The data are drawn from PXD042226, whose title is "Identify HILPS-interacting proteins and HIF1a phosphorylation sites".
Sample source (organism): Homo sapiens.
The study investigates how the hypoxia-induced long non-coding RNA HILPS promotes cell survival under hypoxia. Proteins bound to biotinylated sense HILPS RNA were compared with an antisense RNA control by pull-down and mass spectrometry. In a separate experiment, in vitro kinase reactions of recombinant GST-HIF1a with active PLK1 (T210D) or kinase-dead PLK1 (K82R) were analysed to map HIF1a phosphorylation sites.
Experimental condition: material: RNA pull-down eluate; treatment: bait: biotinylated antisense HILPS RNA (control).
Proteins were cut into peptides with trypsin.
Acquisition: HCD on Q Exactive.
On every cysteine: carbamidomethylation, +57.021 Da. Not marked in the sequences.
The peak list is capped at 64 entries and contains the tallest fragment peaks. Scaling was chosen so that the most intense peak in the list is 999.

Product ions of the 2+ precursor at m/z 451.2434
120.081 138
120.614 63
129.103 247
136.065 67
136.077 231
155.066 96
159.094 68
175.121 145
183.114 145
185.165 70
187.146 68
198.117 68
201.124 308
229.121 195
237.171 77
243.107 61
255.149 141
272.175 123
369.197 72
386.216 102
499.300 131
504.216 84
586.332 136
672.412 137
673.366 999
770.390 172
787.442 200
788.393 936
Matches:
  IDSSINPR, high
Calculated mass: 900.4665 Da; Precursor error: +6.4 ppm; Matched intensity: 64%; Bonds covered: 7 of 7; Protein match: Acetyl-CoA carboxylase 1 (ACACA, Q13085); Neutral mass: 900.472 Da
Ions assigned:
  175.121 y1
  201.124 a2
  229.121 b2
  255.149 y2-NH3
  272.175 y2
  386.216 y3
  499.300 y4
  586.332 y5
  673.366 y6
  770.390 y7-H2O
  788.393 y7